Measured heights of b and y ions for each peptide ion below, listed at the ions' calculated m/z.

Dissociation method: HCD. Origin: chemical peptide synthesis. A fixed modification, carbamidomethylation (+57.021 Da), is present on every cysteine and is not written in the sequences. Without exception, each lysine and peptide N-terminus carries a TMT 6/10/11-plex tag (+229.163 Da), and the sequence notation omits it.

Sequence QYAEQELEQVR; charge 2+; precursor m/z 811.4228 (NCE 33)
175.119 759 y1
274.187 50 y2
358.229 999 b1
402.246 460 y3
521.292 440 b2
531.289 110 y4
592.329 380 b3
644.373 420 y5
721.372 519 b4
773.415 40 y6
849.430 440 b5
901.474 420 y7
978.473 909 b6
1030.516 320 y8
1091.557 330 b7
1101.553 539 y9
1220.600 410 b8
1264.617 949 y10
1348.658 220 b9
1447.727 140 b10

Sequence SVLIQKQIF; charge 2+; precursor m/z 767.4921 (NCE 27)
317.202 80 b1
416.271 120 b2
529.355 140 b3
564.381 160 b6^2
628.411 490 b7^2
642.439 140 b4
684.953 999 b8^2
764.487 90 y4
770.497 80 b5
892.545 160 y5
1005.629 100 y6
1118.714 100 y7
1217.782 30 y8

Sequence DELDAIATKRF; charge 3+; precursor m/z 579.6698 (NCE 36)
166.086 10 y1
322.187 20 y2
340.226 10 y3^2
345.197 130 b1
390.750 20 y4^2
426.269 30 y5^2
474.240 160 b2
482.811 30 y6^2
518.329 999 y7^2
575.843 50 y8^2
587.324 110 b3
632.385 100 y9^2
696.906 220 y10^2
702.351 999 b4
708.411 100 b9^2
773.388 529 b5
780.493 30 y4
851.530 70 y5
886.472 90 b6
957.509 50 b7
964.614 30 y6
1035.651 30 y7
1058.557 10 b8
1150.678 30 y8

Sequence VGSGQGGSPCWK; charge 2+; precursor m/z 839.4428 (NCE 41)
329.239 659 b1
376.276 849 y1
386.260 370 b2
473.292 330 b3
530.314 280 b4
562.355 609 y2
658.372 360 b5
675.327 10 y11^2
715.394 250 b6
722.386 190 y3
772.415 410 b7
819.438 999 y4
859.447 440 b8
906.471 160 y5
956.500 10 b9
963.492 110 y6
1020.513 200 y7
1116.531 90 b10
1148.572 30 y8
1205.594 50 y9
1292.625 40 y10
1302.610 20 b11
1349.647 100 y11

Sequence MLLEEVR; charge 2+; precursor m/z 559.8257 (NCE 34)
175.119 370 y1
274.187 999 y2
361.211 180 b1
403.230 110 y3
474.295 210 b2
532.273 20 y4
587.379 210 b3
645.357 70 y5
716.421 490 b4
758.441 140 y6
845.464 839 b5
944.532 130 b6

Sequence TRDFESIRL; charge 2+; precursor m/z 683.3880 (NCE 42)
132.102 263 y1
288.203 631 y2
331.218 263 b1
401.287 210 y3
439.732 421 b5^2
483.248 841 b6^2
487.319 368 b2
488.319 579 y4
602.346 736 b3
617.841 946 b8^2
764.430 999 y6
878.457 579 b5
879.457 421 y7
965.489 473 b6
1035.558 315 y8

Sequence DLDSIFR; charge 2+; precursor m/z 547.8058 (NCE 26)
175.119 460 y1
322.187 20 y2
345.197 140 b1
458.281 30 b2
522.303 969 y4
573.308 999 b3
637.330 50 y5
660.340 160 b4
750.414 170 y6
773.424 390 b5
920.493 310 b6

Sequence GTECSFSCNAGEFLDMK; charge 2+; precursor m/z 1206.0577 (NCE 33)
287.192 50 b1
376.276 260 y1
388.239 70 b2
507.316 999 y2
517.282 210 b3
622.343 270 y3
677.313 130 b4
735.427 120 y4
764.345 150 b5
882.496 150 y5
911.413 180 b6
998.445 90 b7
1068.560 190 y7
1139.597 80 y8
1158.476 50 b8
1253.640 90 y9
1272.519 130 b9
1343.556 110 b10
1400.577 50 b11
1413.670 80 y10
1500.702 100 y11
1529.620 110 b12
1676.688 40 b13
1904.799 50 b15

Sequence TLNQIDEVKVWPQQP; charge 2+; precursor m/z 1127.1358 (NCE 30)
116.071 30 y1
244.129 70 y2
331.218 90 b1
444.302 80 b2
469.241 290 y4
558.345 80 b3
655.320 140 y5
686.403 110 b4
750.445 230 b9^2
799.488 110 b5
799.980 450 b10^2
893.019 999 b11^2
914.514 160 b6
941.546 100 b12^2
1005.575 380 b13^2
1043.557 70 b7
1069.604 799 b14^2
1111.646 50 y7
1142.625 80 b8
1499.883 80 b9
1598.952 170 b10

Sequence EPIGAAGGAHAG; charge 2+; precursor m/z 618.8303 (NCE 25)
284.135 200 y3
359.213 140 b1
469.215 40 y6
540.253 20 y7
545.796 999 b10^2
569.350 20 b3
581.314 799 b11^2
668.311 20 y9
697.408 40 b5
768.445 60 b6
878.448 110 y11
882.488 40 b8
953.525 290 b9